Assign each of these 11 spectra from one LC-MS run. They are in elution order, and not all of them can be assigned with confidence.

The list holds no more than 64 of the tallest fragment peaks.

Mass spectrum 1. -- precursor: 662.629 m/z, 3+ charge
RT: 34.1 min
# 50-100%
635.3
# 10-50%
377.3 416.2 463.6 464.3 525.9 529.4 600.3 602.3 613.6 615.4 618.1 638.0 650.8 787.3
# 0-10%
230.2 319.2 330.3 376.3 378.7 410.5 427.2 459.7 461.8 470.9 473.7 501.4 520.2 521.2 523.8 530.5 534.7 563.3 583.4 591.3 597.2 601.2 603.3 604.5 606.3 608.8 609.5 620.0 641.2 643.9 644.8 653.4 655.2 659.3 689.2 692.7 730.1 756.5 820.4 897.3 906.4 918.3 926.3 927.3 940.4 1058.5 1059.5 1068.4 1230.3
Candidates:
#1 [TMT6plex]-FPQGPPSQMGS[Phospho]PM[Oxidation]GSR	98%
Modifications: a TMT 6/10/11-plex tag on the N-terminus, phosphorylation on S11 and oxidation on M13
Chemical formula: C78[13C]4H130N22[15N]O28PS2
Theoretical neutral mass: 1984.8739 Da
Intensity explained: 41%
Cleavages seen: 11 of 15
Identified fragments: 600.3 b9++; 602.3 b3; 787.3 y7; 615.4 y12-H3PO4++ or y11++; 525.9 b8-H2O++; 377.3 b1; 534.7 b8++; 692.7 y13++; 820.4 y8-H3PO4; 918.3 y8; 591.3 b9-H2O++; 659.3 b4; 689.2 y7-H3PO4; 378.7 b5++; 563.3 y5; 459.7 y8++; 730.1 y6; 1068.4 b8; 655.2 y12-H2O++; 940.4 b7; 643.9 y13-H3PO4++; 319.2 y3; 897.3 b15-H2O++; 523.8 y9++; 603.3 b3 13C; 906.4 b15++; 1230.3 y11

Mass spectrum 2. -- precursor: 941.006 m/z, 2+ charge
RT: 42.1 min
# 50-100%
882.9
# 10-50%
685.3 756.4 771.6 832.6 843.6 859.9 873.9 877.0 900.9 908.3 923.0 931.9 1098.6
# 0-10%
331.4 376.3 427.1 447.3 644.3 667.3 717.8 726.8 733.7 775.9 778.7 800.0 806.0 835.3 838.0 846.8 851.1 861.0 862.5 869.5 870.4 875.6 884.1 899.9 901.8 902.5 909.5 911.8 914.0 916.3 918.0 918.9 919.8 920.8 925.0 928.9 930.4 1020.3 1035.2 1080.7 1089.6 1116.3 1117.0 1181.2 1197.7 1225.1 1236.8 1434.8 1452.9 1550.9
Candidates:
#1 [TMT6plex]-TPTSS[Phospho]PASSPLVAK[TMT6plex]	70%
#2 [TMT6plex]-TPTS[Phospho]SPASSPLVAK[TMT6plex]	15%
#3 [TMT6plex]-TPT[Phospho]SSPASSPLVAK[TMT6plex]	10%
Same sequence; the site is what is uncertain.
Identified fragments for the first candidate: 1098.6 y9; 685.3 b5-H3PO4; 843.6 y6; 931.9 prec-H2O++; 756.4 y5; 930.4 y7; 775.9 y13++; 1434.8 b12; 862.5 b6-H2O; 447.3 y2; 376.3 y1; 1550.9 y13; 1452.9 y13-H3PO4; 1020.3 b8-H2O; 1080.7 y9-H2O

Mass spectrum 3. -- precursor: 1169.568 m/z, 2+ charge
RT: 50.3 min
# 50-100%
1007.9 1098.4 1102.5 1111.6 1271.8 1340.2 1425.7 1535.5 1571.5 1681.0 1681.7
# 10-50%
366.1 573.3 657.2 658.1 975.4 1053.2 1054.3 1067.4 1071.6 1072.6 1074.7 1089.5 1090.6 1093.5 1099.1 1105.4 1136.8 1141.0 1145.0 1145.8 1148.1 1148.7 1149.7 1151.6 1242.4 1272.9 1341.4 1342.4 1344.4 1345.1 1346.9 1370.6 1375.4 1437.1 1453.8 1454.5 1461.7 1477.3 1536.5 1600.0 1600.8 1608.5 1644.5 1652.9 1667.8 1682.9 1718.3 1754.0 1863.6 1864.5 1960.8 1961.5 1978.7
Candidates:
#1 [TMT6plex]-S[Phospho]TSTPNVHMVSTTLPVDSR	35%
#2 [TMT6plex]-STS[Phospho]TPNVHMVSTTLPVDSR	30%
#3 [TMT6plex]-STST[Phospho]PNVHMVSTTLPVDSR	15%
#4 [TMT6plex]-ST[Phospho]STPNVHMVSTTLPVDSR	5%
Same sequence; the site is what is uncertain.
Identified fragments for the first candidate: 573.3 y5; 1754.0 y16; 1652.9 y15 or b13; 1105.4 a8; 1074.7 y10; 1667.8 b14-H3PO4; 1453.8 b12-H3PO4; 975.4 y9

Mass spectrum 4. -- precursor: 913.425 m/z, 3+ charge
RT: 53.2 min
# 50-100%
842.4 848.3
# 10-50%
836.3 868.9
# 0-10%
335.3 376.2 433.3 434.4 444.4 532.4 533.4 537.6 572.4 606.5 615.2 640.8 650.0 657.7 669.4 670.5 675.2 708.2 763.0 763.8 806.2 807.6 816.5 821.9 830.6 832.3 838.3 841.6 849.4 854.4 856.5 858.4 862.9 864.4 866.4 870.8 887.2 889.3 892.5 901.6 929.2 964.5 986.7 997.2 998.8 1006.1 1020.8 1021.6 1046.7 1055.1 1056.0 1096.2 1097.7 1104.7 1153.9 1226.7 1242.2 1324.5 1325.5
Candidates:
#1 [TMT6plex]-HTFSGVAS[Phospho]VESSS[Phospho]GEAFHVGK[TMT6plex]	30%
#2 [TMT6plex]-HTFSGVAS[Phospho]VES[Phospho]SSGEAFHVGK[TMT6plex]	25%
#3 [TMT6plex]-HTFSGVAS[Phospho]VESS[Phospho]SGEAFHVGK[TMT6plex]	25%
Same sequence; the site is what is uncertain.
Identified fragments for the first candidate: 433.3 y2; 1104.7 b19-H3PO4++; 532.4 y3; 669.4 y4; 1055.1 b18-H3PO4++; 858.4 b6; 816.5 y5; 1097.7 b9-H3PO4; 856.5 y14-H3PO4++; 444.4 y6++; 670.5 y4 13C; 533.4 y3 13C; 434.4 y2 13C; 1226.7 b10-H3PO4

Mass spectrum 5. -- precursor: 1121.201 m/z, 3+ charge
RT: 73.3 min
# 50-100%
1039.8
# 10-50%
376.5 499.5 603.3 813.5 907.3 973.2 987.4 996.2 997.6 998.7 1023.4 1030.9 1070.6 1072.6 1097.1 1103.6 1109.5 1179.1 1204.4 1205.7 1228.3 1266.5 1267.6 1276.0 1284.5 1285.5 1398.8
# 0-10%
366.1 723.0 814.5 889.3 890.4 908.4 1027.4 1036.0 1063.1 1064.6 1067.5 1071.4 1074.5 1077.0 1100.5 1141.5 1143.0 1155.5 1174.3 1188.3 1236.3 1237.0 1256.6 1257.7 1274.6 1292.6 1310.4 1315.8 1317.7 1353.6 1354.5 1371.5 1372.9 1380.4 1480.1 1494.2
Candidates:
#1 [TMT6plex]-M[Oxidation]QNNSS[Phospho]PSISPNTSFTSDGSPSPLGGIK[TMT6plex]	30%
#2 [TMT6plex]-M[Oxidation]QNNSSPSIS[Phospho]PNTSFTSDGSPSPLGGIK[TMT6plex]	20%
#3 [TMT6plex]-M[Oxidation]QNNSSPS[Phospho]ISPNTSFTSDGSPSPLGGIK[TMT6plex]	15%
#4 [TMT6plex]-M[Oxidation]QNNS[Phospho]SPSISPNTSFTSDGSPSPLGGIK[TMT6plex]	15%
Same sequence; the site is what is uncertain.
Identified fragments for the first candidate: 1039.8 y19++; 997.6 y8; 996.2 y18++; 1284.5 b9; 813.5 y6; 499.5 y8++; 1285.5 b9 13C; 987.4 b6; 998.7 y8 13C; 603.3 y4; 1179.1 y22-H2O++; 1371.5 b10; 1494.2 b27++; 1353.6 b10-H2O; 1188.3 y22++; 890.4 y16++; 1141.5 y10; 1274.6 b23-H3PO4++; 889.3 b6-H3PO4; 723.0 y13++; 814.5 y6 13C

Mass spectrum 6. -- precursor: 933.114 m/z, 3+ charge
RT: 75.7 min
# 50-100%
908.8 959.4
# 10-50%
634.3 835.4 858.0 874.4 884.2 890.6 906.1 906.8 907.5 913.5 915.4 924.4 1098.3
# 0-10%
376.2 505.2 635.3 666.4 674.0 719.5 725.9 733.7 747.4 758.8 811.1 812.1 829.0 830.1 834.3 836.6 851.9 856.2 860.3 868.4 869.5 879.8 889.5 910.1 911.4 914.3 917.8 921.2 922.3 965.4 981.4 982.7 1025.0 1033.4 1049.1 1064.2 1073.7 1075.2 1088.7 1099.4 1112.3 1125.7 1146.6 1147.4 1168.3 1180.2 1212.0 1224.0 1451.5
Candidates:
#1 [TMT6plex]-QM[Oxidation]NM[Oxidation]S[Phospho]PPPGNAGPVIMSIEEK[TMT6plex]	95%
Modifications: a TMT 6/10/11-plex tag on the N-terminus, oxidation on M2, oxidation on M4, phosphorylation on S5 and a TMT 6/10/11-plex tag on K21
Chemical formula: C110[13C]8H196N27[15N]2O40PS3
Theoretical neutral mass: 2796.3303 Da
Intensity explained: 27%
Cleavages seen: 9 of 20
Identified fragments: 884.2 y15++; 835.4 b5-H3PO4; 634.3 y3; 915.4 b5-H2O; 1098.3 b19-H3PO4++ or y19-H3PO4++; 982.7 b16++; 811.1 b13++ or b14-H3PO4++; 1073.7 b18-H2O++; 868.4 b15-H3PO4++; 965.4 y6; 376.2 y1; 834.3 y5; 836.6 b5-H3PO4 13C; 635.3 y3 13C; 666.4 y10++; 860.3 b14++; 758.8 y12++; 733.7 b11++; 747.4 y4

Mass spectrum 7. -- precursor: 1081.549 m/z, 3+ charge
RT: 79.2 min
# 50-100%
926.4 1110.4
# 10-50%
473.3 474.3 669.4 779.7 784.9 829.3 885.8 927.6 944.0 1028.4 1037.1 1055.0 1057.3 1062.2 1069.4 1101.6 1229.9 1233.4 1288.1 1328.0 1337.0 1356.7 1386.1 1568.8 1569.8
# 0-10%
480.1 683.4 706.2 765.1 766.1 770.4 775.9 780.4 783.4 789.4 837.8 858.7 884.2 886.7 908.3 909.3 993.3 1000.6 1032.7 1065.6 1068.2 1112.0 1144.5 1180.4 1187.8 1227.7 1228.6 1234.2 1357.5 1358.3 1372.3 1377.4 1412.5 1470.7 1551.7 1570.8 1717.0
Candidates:
#1 [TMT6plex]-GSVPLSSS[Phospho]PPATHFPDETEITNPVPK[TMT6plex]	55%
#2 [TMT6plex]-GSVPLSSSPPAT[Phospho]HFPDETEITNPVPK[TMT6plex]	35%
#3 [TMT6plex]-GSVPLSS[Phospho]SPPATHFPDETEITNPVPK[TMT6plex]	5%
Same sequence; the site is what is uncertain.
Identified fragments for the first candidate: 1110.4 y18++; 926.4 b8-H3PO4; 473.3 y2 or b3; 927.6 b8-H3PO4 13C; 1568.8 y12; 1569.8 y12 13C; 669.4 y4; 1101.6 y18-NH3++ or y18-H2O++; 784.9 y12++; 1356.7 y10; 944.0 b16++; 837.8 b14++ or b15-H3PO4++; 1180.4 b20++; 783.4 y5; 770.4 b6; 1144.5 y19-H3PO4++; 1551.7 y12-NH3; 1227.7 y9; 789.4 b14-H3PO4++; 683.4 b5

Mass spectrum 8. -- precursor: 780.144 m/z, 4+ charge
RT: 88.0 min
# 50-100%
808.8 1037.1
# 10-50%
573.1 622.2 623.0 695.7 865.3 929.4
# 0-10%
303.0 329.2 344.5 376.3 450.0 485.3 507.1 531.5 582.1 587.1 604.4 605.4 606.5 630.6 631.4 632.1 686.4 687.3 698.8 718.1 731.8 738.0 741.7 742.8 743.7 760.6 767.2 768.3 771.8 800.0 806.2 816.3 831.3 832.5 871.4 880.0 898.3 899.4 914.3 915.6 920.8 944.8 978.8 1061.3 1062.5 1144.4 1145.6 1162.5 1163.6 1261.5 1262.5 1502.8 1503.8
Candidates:
#1 [TMT6plex]-NENPVDYTVQIPPSTTYAIT[Phospho]PMK[TMT6plex]	95%
Modifications: a TMT 6/10/11-plex tag on the N-terminus, phosphorylation on T20 and a TMT 6/10/11-plex tag on K23
Chemical formula: C131[13C]8H220N29[15N]2O45PS
Theoretical neutral mass: 3116.5547 Da
Intensity explained: 53%
Cleavages seen: 7 of 22
Identified fragments: 808.8 y12++; 622.2 b9-H2O++; 929.4 y15-H3PO4++ or y14++; 695.7 b10++; 865.3 y13++; 631.4 b9++; 582.1 b8++; 587.1 b3; 507.1 y2; 1061.3 b7; 1503.8 b11 13C; 687.3 y4-H3PO4; 1502.8 b11; 1261.5 b9; 767.2 y4-H2O; 1262.5 b9 13C; 871.4 y6-H3PO4; 768.3 y4-H2O 13C

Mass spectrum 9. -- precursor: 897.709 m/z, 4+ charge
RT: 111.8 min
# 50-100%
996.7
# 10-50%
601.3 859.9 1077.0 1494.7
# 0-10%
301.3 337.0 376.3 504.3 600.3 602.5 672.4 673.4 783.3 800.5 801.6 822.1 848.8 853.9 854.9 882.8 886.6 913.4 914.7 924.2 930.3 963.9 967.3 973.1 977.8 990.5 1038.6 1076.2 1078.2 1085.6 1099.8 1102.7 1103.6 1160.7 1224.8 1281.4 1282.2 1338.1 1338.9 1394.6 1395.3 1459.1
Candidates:
#1 [TMT6plex]-TVLS[Phospho]LFDEEEDK[TMT6plex]MEDQNIIQAPQK[TMT6plex]	80%
#2 [TMT6plex]-T[Phospho]VLSLFDEEEDK[TMT6plex]MEDQNIIQAPQK[TMT6plex]	15%
Same sequence; the site is what is uncertain.
Identified fragments for the first candidate: 996.7 b21+++; 601.3 y3; 859.9 b18-H3PO4+++; 1494.7 b21++ or y11-H2O; 973.1 b12++; 800.5 y5; 602.5 y3 13C; 672.4 y4; 1038.6 b13++; 963.9 b12-H2O++; 1338.1 b18++; 913.4 y6; 924.2 b12-H3PO4++; 1459.1 b20++; 1224.8 b16++; 1160.7 b15++; 376.3 y1; 301.3 y3++; 1394.6 b19++; 801.6 y5 13C; 673.4 y4 13C; 504.3 y2

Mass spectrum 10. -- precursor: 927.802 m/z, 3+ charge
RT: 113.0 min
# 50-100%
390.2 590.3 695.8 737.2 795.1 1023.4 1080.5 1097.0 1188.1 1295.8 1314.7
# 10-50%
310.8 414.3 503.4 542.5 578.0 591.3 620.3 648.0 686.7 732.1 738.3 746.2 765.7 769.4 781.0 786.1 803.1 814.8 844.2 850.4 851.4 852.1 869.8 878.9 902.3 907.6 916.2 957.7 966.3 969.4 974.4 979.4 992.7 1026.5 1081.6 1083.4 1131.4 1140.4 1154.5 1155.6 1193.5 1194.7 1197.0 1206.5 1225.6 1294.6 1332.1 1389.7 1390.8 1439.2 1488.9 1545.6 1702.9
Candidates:
#1 [TMT6plex]-LAPEEEAGGAGT[Phospho]PVITEIFSLGGTR	99%
Modifications: a TMT 6/10/11-plex tag on the N-terminus and phosphorylation on T12
Chemical formula: C116[13C]4H195N29[15N]O43P
Theoretical neutral mass: 2780.3836 Da
Intensity explained: 61%
Cleavages seen: 16 of 24
Identified fragments: 1023.4 b18++; 1097.0 b19++; 695.8 y13++; 737.2 y7; 1080.5 y10; 590.3 y6; 795.1 b14++; 390.2 y4; 1294.6 b12-H3PO4; 851.4 b15++; 1081.6 y10 13C; 1154.5 b10; 648.0 b12-H3PO4++; 850.4 y8; 1225.6 b22++; 1155.6 b10 13C; 969.4 b7; 1197.0 b21++; 542.5 b9++; 1140.4 b20++; 1193.5 y11; 738.3 y7 13C; 414.3 b2; 878.9 y17++; 1083.4 b9; 1389.7 y13; 814.8 y15++; 979.4 y9; 902.3 b16++; 503.4 y5; 1026.5 b8; 786.1 y14++ or b14-H2O++; 966.3 b17++; 974.4 b18-H3PO4++; 769.4 b5; 591.3 y6 13C

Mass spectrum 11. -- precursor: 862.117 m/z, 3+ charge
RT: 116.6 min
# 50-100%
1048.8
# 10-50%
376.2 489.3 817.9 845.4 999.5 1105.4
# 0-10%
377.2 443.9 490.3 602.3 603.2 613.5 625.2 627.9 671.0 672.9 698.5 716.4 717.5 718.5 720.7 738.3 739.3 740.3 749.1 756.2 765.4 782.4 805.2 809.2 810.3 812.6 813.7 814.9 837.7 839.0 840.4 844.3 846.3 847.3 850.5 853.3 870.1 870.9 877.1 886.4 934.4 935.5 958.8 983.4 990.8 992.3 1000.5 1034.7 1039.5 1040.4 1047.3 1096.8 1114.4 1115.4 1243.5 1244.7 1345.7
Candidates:
#1 [TMT6plex]-LGPQNFIDETS[Phospho]DIENLLK[TMT6plex]	80%
#2 [TMT6plex]-LGPQNFIDET[Phospho]SDIENLLK[TMT6plex]	20%
Same sequence; the site is what is uncertain.
Identified fragments for the first candidate: 1048.8 b16++; 489.3 y2; 1105.4 b17++; 376.2 y1; 999.5 b7; 845.4 y5; 765.4 b12-H3PO4++; 716.4 y4; 1000.5 b7 13C; 490.3 y2 13C; 846.3 y5 13C; 756.2 b11++; 602.3 y3; 886.4 b6; 717.5 y4 13C; 377.2 y1 13C; 1039.5 b16-H2O++; 672.9 b10++; 1243.5 b9; 603.2 y3 13C

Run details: The sample was prepared from Homo sapiens. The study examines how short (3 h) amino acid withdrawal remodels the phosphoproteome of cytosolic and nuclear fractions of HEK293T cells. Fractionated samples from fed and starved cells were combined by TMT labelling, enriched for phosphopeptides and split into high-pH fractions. Conditions of this sample: strain: HEK293T; material: cells; extract: phosphopeptide enrichment (Fe-NTA); fraction: 6. Digestion was done with trypsin. Instrument = Orbitrap Fusion Lumos; fragmentation = CID. Fragment m/z values are accurate only to about 0.5.